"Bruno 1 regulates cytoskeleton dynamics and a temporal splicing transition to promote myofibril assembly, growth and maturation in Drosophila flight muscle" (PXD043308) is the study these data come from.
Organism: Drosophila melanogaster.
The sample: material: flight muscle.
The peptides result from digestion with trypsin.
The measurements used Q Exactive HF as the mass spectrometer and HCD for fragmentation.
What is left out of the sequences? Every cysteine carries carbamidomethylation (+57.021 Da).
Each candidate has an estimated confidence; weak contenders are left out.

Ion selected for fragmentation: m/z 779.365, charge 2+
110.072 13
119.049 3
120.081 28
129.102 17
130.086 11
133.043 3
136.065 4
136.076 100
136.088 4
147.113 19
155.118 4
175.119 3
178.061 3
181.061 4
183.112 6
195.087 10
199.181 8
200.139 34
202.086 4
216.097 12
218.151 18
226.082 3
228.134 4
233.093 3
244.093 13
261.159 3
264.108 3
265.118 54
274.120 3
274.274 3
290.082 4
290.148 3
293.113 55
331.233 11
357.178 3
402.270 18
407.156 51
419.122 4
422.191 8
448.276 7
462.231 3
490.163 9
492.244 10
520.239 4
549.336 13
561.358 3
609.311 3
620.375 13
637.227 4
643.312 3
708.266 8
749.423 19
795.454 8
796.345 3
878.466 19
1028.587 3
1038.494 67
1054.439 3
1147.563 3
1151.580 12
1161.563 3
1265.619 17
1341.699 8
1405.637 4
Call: YENICEEAFALAK
Assignment confidence: firm, 99%
Mods: only the fixed ones; Formula: C69H104N16O23S; Calculated monoisotopic mass: 1556.7181 Da; Share of listed intensity explained: 81%; Bonds covered: 11 of 12; From protein: 2-oxoglutarate dehydrogenase, mitochondrial (Ogdh1, A8JNU6); Residues whose order the peaks leave open: Y1-E2
Assigned peaks: 136.08 (Y immonium) | 1038.49 (y9) | 293.11 (b2) | 265.12 (a2) | 407.16 (b3) | 200.14 (y2-H2O) | 120.08 (F immonium) | 749.42 (y7) | 878.47 (y8) | 147.11 (y1) | 218.15 (y2) | 402.27 (y4) | 129.10 (y1-H2O) | 1265.62 (y11) | 549.34 (y5) | 244.09 (int. EN) | 620.38 (y6) | 1151.58 (y10) | 216.10 (int. EN-CO) | 130.09 (y1-NH3) | 331.23 (y3) | 492.24 (a4) | 490.16 (int. CEEA) | 419.12 (int. CEE) | 228.13 (int. NI) | 520.24 (b4) | 290.08 (int. CE) | 357.18 (int. ENI) | 226.08 (int. EN-H2O) | 133.04 (C(cam) immonium) | 290.15 (int. AFA) | 274.12 (int. IC)